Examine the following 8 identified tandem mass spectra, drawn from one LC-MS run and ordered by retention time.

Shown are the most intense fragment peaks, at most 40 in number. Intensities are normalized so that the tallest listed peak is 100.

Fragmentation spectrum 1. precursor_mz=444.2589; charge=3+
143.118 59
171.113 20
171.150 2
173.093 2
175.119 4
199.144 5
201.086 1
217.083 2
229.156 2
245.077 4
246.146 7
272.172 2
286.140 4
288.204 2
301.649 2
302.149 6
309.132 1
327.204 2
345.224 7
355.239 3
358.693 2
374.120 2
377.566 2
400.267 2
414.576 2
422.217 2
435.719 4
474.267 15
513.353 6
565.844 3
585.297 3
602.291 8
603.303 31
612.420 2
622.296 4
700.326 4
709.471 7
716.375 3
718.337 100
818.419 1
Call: AEGGHGIPVIKPR
Certainty: high
Close rivals: none found
Formula: C59H99N19O16
Fragment matches:
173.09 → a2
175.12 → y1
201.09 → b2
272.17 → y2
355.24 → y6++
377.57 → y11+++
400.27 → y3
513.35 → y4
565.84 → y11++
612.42 → y5
622.30 → b7
709.47 → y6
818.42 → b9

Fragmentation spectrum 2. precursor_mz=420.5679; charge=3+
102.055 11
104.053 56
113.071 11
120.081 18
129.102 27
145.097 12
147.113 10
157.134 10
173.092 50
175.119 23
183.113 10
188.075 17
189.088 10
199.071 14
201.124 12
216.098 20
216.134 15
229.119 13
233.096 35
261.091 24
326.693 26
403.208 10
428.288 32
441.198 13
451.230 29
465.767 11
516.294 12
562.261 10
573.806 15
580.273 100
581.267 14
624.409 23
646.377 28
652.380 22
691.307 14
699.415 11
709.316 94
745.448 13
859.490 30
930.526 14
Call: LDTANVEEIKK
Certainty: very high
Close rivals: none found
Formula: C54H94N14O20
Fragment matches:
102.06 → E immonium
129.10 → y1-H2O
147.11 → y1
201.12 → a2
229.12 → b2
465.77 → y8++
516.29 → y9++
573.81 → y10++
646.38 → y5
745.45 → y6
859.49 → y7
930.53 → y8

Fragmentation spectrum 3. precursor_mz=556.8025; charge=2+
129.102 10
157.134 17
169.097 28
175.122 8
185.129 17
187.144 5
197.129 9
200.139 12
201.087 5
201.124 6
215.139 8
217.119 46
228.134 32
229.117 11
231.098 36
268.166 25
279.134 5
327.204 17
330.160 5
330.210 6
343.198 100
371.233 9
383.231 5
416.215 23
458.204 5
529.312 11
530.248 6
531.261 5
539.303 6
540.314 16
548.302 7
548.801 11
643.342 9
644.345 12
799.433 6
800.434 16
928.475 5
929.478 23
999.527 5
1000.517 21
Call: IAEGVLNPGDK
Certainty: high
Close rivals: none found
Formula: C48H81N13O17
Fragment matches:
129.10 → y1-H2O
157.13 → a2
185.13 → b2
416.22 → y4
643.34 → y6
799.43 → y8
928.48 → y9

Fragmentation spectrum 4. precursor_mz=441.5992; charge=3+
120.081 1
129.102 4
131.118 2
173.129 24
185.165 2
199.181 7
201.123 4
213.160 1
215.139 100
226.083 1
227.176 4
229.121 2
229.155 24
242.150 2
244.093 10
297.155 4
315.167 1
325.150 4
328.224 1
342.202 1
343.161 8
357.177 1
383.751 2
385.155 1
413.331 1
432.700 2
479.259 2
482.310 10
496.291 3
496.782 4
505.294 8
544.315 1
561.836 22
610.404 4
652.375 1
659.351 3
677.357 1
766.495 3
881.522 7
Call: SIIQDGVKPPRL
Certainty: very high
Close rivals: none found
Formula: C59H103N17O17
Fragment matches:
173.13 → a2
201.12 → b2
357.18 → internal IQD
383.75 → y7++
482.31 → y4
496.29 → y9-H2O++
496.78 → y9-NH3++
505.29 → y9++
561.84 → y10++
610.40 → y5
766.50 → y7
881.52 → y8

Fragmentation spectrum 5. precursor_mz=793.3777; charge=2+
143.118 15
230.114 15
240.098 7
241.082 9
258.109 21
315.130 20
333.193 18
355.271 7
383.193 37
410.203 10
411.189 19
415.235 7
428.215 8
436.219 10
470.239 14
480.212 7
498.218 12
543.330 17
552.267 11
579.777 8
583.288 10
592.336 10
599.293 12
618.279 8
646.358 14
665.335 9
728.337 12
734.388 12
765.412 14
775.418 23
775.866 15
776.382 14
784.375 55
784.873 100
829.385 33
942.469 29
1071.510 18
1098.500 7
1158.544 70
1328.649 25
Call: QEGISELTEEHWK
Certainty: very high
Close rivals: none found
Formula: C69H104N18O25
Fragment matches:
230.11 → a2
240.10 → b2-H2O
241.08 → b2-NH3
258.11 → b2
315.13 → b3
333.19 → y2
410.20 → b4-H2O
411.19 → b4-NH3
428.22 → b4
498.22 → b5-NH3
579.78 → y9++
599.29 → y4
618.28 → b11-H2O++
728.34 → y5
784.38 → p-H2O++
784.87 → p-NH3++
829.39 → y6
942.47 → y7
1071.51 → y8
1098.50 → b10-H2O
1158.54 → y9
1328.65 → y11

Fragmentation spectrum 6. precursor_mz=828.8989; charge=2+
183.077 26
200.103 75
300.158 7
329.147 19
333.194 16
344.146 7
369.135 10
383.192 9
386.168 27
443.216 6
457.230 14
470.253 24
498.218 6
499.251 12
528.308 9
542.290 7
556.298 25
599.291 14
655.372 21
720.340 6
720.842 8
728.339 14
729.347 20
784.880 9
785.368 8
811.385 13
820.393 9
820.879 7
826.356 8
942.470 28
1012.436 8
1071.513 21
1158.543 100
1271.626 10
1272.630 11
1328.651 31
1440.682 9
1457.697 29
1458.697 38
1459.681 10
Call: AQEGISELTEEHWK
Certainty: very high
Close rivals: none found
Formula: C72H109N19O26
Fragment matches:
183.08 → b2-NH3
200.10 → b2
300.16 → internal EGI
329.15 → b3
333.19 → y2
386.17 → b4
470.25 → y3
499.25 → b5
599.29 → y4
720.34 → y12-H2O++
720.84 → y12-NH3++
728.34 → y5
729.35 → y12++
811.39 → b8-NH3
820.39 → p-NH3++
942.47 → y7
1071.51 → y8
1158.54 → y9
1271.63 → y10
1272.63 → y10 M+1
1328.65 → y11
1457.70 → y12
1458.70 → y12 M+1

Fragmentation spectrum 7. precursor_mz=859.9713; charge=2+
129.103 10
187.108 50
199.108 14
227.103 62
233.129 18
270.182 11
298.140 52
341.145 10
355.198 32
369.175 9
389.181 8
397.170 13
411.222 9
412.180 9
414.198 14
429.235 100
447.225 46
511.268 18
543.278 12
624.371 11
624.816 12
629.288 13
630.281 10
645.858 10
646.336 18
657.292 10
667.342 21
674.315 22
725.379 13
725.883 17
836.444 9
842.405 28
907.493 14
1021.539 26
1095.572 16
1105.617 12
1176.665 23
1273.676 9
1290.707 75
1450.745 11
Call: VGLPEKPPSTVANPEAL
Certainty: high
Close rivals: none found
Formula: C77H127N19O25
Fragment matches:
129.10 → a2
270.18 → b3
298.14 → internal PEA
341.15 → internal NPE
355.20 → internal PEK
411.22 → y4-H2O
412.18 → internal ANPE
429.24 → y4
543.28 → y5
624.37 → b6
645.86 → b13++
725.38 → y14++
725.88 → y14++ M+1
1095.57 → y11
1105.62 → b11
1176.67 → b12
1273.68 → b13-NH3
1290.71 → b13

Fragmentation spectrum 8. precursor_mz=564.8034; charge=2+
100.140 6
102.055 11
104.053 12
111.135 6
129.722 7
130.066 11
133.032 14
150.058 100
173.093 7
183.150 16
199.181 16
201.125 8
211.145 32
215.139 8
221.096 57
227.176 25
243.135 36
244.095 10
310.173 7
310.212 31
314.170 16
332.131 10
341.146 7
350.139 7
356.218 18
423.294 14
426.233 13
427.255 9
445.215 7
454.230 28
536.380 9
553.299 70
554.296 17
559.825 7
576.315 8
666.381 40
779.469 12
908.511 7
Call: AGDPLVILEAM
Certainty: very high
Close rivals: none found
Formula: C50H85N11O16S
Fragment matches:
102.06 → E immonium
104.05 → M immonium
150.06 → y1
183.15 → internal PL-CO
199.18 → internal IL-CO
211.15 → internal PL
215.14 → internal LE-CO
221.10 → y2
227.18 → internal IL
243.14 → internal LE
244.10 → b3
310.21 → internal PLV
314.17 → internal LEA
332.13 → y3-H2O
341.15 → b4
350.14 → y3
356.22 → internal ILE
423.29 → internal PLVI
426.23 → a5
427.26 → internal ILEA
445.22 → y4-H2O
454.23 → b5
536.38 → internal PLVIL
553.30 → b6
666.38 → b7
779.47 → b8
908.51 → b9

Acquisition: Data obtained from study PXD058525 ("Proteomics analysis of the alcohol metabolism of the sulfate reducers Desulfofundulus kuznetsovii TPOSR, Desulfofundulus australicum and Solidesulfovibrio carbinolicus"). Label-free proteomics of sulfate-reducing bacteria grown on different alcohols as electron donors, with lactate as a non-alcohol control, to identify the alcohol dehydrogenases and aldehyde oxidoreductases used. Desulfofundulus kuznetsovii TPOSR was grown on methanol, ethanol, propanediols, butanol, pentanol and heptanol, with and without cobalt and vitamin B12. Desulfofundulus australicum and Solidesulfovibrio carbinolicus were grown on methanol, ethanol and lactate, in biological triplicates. Sample conditions: organism: Desulfofundulus kuznetsovii; strain: TPOSR; material: cells; genotype: wild type; treatment: electron donor: lactate (control); dose: 20 mM; time: mid-exponential phase; setting: 55 °C. Cleaved with trypsin. MS2 spectra: HCD, acquired on Orbitrap Exploris 480.